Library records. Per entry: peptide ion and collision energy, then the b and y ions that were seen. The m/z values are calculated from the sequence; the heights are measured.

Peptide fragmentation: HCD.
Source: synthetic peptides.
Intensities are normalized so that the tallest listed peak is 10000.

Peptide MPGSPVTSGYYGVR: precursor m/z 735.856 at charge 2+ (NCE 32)
Mz 175.119 Int 700 y1
Mz 229.101 Int 800 b2
Mz 286.122 Int 1100 b3
Mz 331.209 Int 400 y3
Mz 373.154 Int 2400 b4
Mz 494.272 Int 400 y4
Mz 549.783 Int 1899 y10++
Mz 569.275 Int 300 b6
Mz 593.299 Int 400 y11++
Mz 657.336 Int 300 y5
Mz 670.323 Int 3401 b7
Mz 714.357 Int 1899 y6
Mz 801.389 Int 2300 y7
Mz 902.437 Int 5098 y8
Mz 1001.505 Int 1400 y9
Mz 1098.558 Int 10000 y10
Mz 1185.590 Int 1000 y11
Mz 1242.611 Int 3401 y12
Mz 1339.664 Int 1100 y13

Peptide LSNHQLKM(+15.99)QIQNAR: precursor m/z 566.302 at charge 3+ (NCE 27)
Mz 201.123 Int 1666 b2
Mz 438.721 Int 3333 y7++
Mz 452.225 Int 1666 b4
Mz 488.258 Int 10000 y4
Mz 502.769 Int 3333 y8++
Mz 548.782 Int 3333 b9++
Mz 559.311 Int 3333 y9++
Mz 580.284 Int 1666 b5
Mz 601.342 Int 5000 y5
Mz 605.324 Int 3333 b10++
Mz 623.340 Int 3333 y10++
Mz 691.870 Int 3333 y11++
Mz 693.368 Int 3333 b6
Mz 729.400 Int 5000 y6
Mz 748.891 Int 3333 y12++
Mz 792.407 Int 3333 y13++
Mz 821.463 Int 1666 b7
Mz 876.436 Int 1666 y7

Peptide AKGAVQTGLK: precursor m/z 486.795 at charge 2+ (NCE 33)
Mz 147.113 Int 1300 y1
Mz 200.139 Int 1400 b2
Mz 257.161 Int 300 b3
Mz 260.197 Int 300 y2
Mz 317.218 Int 900 y3
Mz 328.198 Int 200 b4
Mz 418.266 Int 2000 y4
Mz 427.266 Int 100 b5
Mz 451.277 Int 2100 y9++
Mz 546.325 Int 1000 y5
Mz 645.393 Int 1300 y6
Mz 713.394 Int 200 b8
Mz 716.430 Int 900 y7
Mz 773.452 Int 10000 y8
Mz 826.478 Int 100 b9
Mz 901.547 Int 100 y9

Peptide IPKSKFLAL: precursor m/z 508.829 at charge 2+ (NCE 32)
Mz 132.102 Int 1100 y1
Mz 203.139 Int 1300 y2
Mz 211.144 Int 400 b2
Mz 339.239 Int 100 b3
Mz 351.221 Int 700 b6++
Mz 403.760 Int 500 y7++
Mz 443.281 Int 800 b8++
Mz 452.287 Int 10000 y8++
Mz 463.292 Int 100 y4
Mz 554.366 Int 200 b5
Mz 591.386 Int 300 y5
Mz 678.419 Int 2200 y6
Mz 701.434 Int 1801 b6
Mz 806.513 Int 2300 y7
Mz 814.519 Int 400 b7
Mz 885.556 Int 400 b8
Mz 903.566 Int 2000 y8

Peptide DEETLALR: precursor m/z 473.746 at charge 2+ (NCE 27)
Mz 175.119 Int 1600 y1
Mz 236.666 Int 300 y4++
Mz 245.077 Int 10000 b2
Mz 287.190 Int 200 y5++
Mz 288.203 Int 1899 y2
Mz 351.711 Int 200 y6++
Mz 359.240 Int 5498 y3
Mz 374.119 Int 1899 b3
Mz 472.324 Int 4199 y4
Mz 475.167 Int 900 b4
Mz 573.372 Int 6899 y5
Mz 702.414 Int 7500 y6

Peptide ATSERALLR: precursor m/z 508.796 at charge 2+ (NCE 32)
Mz 173.092 Int 2700 b2
Mz 175.119 Int 10000 y1
Mz 288.203 Int 900 y2
Mz 314.716 Int 4800 y5++
Mz 365.198 Int 200 b7++
Mz 379.238 Int 600 y6++
Mz 389.167 Int 100 b4
Mz 401.287 Int 800 y3
Mz 422.754 Int 1000 y7++
Mz 472.324 Int 2700 y4
Mz 545.268 Int 900 b5
Mz 616.305 Int 600 b6
Mz 729.389 Int 2400 b7
Mz 842.473 Int 4500 b8
Mz 844.500 Int 100 y7

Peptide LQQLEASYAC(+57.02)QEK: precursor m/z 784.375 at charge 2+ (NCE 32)
Mz 147.113 Int 800 y1
Mz 242.150 Int 10000 b2
Mz 276.155 Int 800 y2
Mz 370.208 Int 5601 b3
Mz 404.214 Int 1600 y3
Mz 483.293 Int 800 b4
Mz 564.245 Int 4500 y4
Mz 612.335 Int 300 b5
Mz 635.282 Int 4199 y5
Mz 683.372 Int 200 b6
Mz 798.345 Int 2800 y6
Mz 885.377 Int 5298 y7
Mz 956.414 Int 6001 y8
Mz 1085.457 Int 5801 y9
Mz 1198.541 Int 4099 y10
Mz 1326.599 Int 2700 y11

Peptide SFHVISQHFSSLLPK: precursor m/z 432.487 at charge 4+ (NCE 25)
Mz 147.113 Int 2197 y1
Mz 179.128 Int 220 y3++
Mz 235.108 Int 330 b2
Mz 244.166 Int 10000 y2
Mz 357.250 Int 3076 y3
Mz 361.851 Int 220 b9+++
Mz 372.167 Int 2856 b3
Mz 464.766 Int 1099 y8++
Mz 468.738 Int 1428 b8++
Mz 470.334 Int 549 y4
Mz 471.235 Int 2087 b4
Mz 498.281 Int 1868 y13+++
Mz 542.272 Int 1758 b9++
Mz 547.303 Int 5054 y14+++
Mz 557.366 Int 330 y5
Mz 572.311 Int 3625 y10++
Mz 584.319 Int 330 b5
Mz 585.788 Int 2747 b10++
Mz 628.854 Int 1648 y11++
Mz 629.304 Int 4944 b11++
Mz 644.398 Int 1428 y6
Mz 678.388 Int 1428 y12++
Mz 685.846 Int 1208 b12++
Mz 791.466 Int 549 y7
Mz 799.410 Int 330 b7

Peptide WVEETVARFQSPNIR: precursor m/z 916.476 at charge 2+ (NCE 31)
Mz 175.119 Int 8354 y1
Mz 286.155 Int 2118 b2
Mz 415.198 Int 2235 b3
Mz 499.299 Int 2354 y4
Mz 586.331 Int 1765 y5
Mz 644.860 Int 9292 y11++
Mz 709.381 Int 10000 y12++
Mz 829.420 Int 1294 b14++
Mz 861.458 Int 4470 y7
Mz 971.495 Int 2000 b8
Mz 1246.621 Int 2000 b10
Mz 1333.654 Int 2118 b11
Mz 1657.833 Int 2588 b14

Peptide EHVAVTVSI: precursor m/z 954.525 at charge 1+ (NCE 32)
Mz 267.109 Int 8301 b2
Mz 366.177 Int 10000 b3
Mz 437.214 Int 8901 b4
Mz 536.283 Int 6001 b5
Mz 637.330 Int 3000 b6
Mz 736.399 Int 1000 b7
Mz 823.431 Int 600 b8

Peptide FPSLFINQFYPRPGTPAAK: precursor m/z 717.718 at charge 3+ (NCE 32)
Mz 147.113 Int 3201 y1
Mz 218.150 Int 2000 y2
Mz 245.128 Int 3301 b2
Mz 332.160 Int 3301 b3
Mz 386.240 Int 2300 y4
Mz 399.235 Int 800 y8++
Mz 445.245 Int 2200 b4
Mz 447.761 Int 1400 y9++
Mz 529.293 Int 800 y10++
Mz 592.313 Int 1000 b5
Mz 602.827 Int 900 y11++
Mz 641.362 Int 1000 y7
Mz 666.857 Int 1200 y12++
Mz 705.397 Int 400 b6
Mz 723.878 Int 6001 y13++
Mz 780.420 Int 6602 y14++
Mz 797.463 Int 500 y8
Mz 819.440 Int 500 b7
Mz 853.954 Int 10000 y15++
Mz 883.457 Int 800 b15++
Mz 894.516 Int 6602 y9
Mz 910.496 Int 3000 y16++
Mz 947.499 Int 700 b8
Mz 954.012 Int 6201 y17++
Mz 967.502 Int 1100 b17++
Mz 1002.539 Int 600 y18++
Mz 1003.020 Int 2000 b18++
Mz 1057.579 Int 2900 y10
Mz 1204.647 Int 2800 y11
Mz 1332.706 Int 600 y12
Mz 1446.749 Int 2200 y13
Mz 1559.833 Int 700 y14

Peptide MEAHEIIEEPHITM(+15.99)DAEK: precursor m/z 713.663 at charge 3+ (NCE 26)
Mz 147.113 Int 1562 y1
Mz 261.090 Int 1666 b2
Mz 276.155 Int 521 y2
Mz 332.127 Int 625 b3
Mz 347.193 Int 1875 y3
Mz 462.219 Int 104 y4
Mz 469.186 Int 1771 b4
Mz 477.223 Int 104 b8++
Mz 480.726 Int 938 y8++
Mz 529.253 Int 10000 y9++
Mz 541.745 Int 208 b9++
Mz 593.774 Int 1042 y10++
Mz 598.229 Int 2396 b5
Mz 609.255 Int 208 y5
Mz 658.295 Int 833 y11++
Mz 658.801 Int 3230 b11++
Mz 710.303 Int 2500 y6
Mz 711.313 Int 2917 b6
Mz 714.837 Int 2084 y12++
Mz 715.343 Int 2396 b12++
Mz 765.867 Int 312 b13++
Mz 771.379 Int 2500 y13++
Mz 823.387 Int 2188 y7
Mz 824.397 Int 1771 b7
Mz 835.901 Int 3125 y14++
Mz 839.384 Int 104 b14++
Mz 896.898 Int 1562 b15++
Mz 904.430 Int 1771 y15++
Mz 932.416 Int 625 b16++
Mz 939.949 Int 1459 y16++
Mz 953.440 Int 1250 b8
Mz 960.445 Int 729 y8
Mz 996.938 Int 1250 b17++
Mz 1004.470 Int 521 y17++
Mz 1057.498 Int 1146 y9
Mz 1082.482 Int 3230 b9
Mz 1179.535 Int 208 b10
Mz 1186.541 Int 208 y10
Mz 1315.583 Int 208 y11
Mz 1316.594 Int 208 b11
Mz 1429.678 Int 104 b12
Mz 1541.752 Int 104 y13